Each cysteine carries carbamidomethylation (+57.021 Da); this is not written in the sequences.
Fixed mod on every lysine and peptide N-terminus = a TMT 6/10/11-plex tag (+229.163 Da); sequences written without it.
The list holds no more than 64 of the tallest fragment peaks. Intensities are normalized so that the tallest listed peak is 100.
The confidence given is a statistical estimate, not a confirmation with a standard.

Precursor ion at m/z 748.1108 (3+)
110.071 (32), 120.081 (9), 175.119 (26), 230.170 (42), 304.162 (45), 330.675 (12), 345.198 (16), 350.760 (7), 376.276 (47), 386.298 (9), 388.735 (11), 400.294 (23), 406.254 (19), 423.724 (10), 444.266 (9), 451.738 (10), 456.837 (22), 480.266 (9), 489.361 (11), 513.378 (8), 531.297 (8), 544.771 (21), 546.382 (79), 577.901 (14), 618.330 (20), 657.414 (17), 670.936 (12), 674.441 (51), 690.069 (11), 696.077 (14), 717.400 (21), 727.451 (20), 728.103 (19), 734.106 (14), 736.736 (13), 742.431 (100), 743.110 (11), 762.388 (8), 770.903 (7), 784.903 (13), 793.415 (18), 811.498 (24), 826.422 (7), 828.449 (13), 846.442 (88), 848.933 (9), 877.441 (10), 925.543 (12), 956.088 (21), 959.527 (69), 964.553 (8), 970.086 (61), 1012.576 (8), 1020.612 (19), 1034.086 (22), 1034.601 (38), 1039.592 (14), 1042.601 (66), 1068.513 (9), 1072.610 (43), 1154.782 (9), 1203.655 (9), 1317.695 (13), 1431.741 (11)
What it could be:
1. KLVILEGELERAEER	almost certain
Modified residues: only the fixed ones
Calculated monoisotopic mass: 2241.3098 Da
Matched intensity: 32%
Bond coverage: 10 of 14
Protein: Tropomyosin 4 (TPM4, A0ABI7YWS0)
Species: Felis catus
Observed mass: 2241.311 Da
Order not shown by the fragments: G7-E8, L9-E10, R11-E13
Fragment matches: 175.119 [y1], 304.162 [y2], 330.675 [y5++], 451.738 [y7++], 544.771 [y9++], 828.449 [y14++], 350.760 [b2++], 400.294 [b3++], 456.837 [b4++], 513.378 [b5++], 1154.782 [b6], 577.901 [b6++], 670.936 [b8++], 970.086 [b13++], 1034.601 [b14++], 742.431 [precursor-NH3+++], 230.170 [cleaved tag]
Likely interfering peptide: DVSSVELLMNNHQGIK (3+), giving 376.276 [y1], 444.266 [b2], 489.361 [y2], 531.297 [b3], 546.382 [y3], 618.330 [b4], 674.441 [y4], 717.400 [b5], 811.498 [y5], 846.442 [b6], 925.543 [y6], 959.527 [b7], 1039.592 [y7], 1072.610 [b8], 1203.655 [b9], 1317.695 [b10], 1431.741 [b11]

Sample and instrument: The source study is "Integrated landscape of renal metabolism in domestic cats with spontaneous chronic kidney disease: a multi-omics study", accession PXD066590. The biological source of the sample is Felis catus. Sample conditions: material: kidney medulla. Enzyme: trypsin. The instrument in this experiment was Orbitrap Fusion Lumos.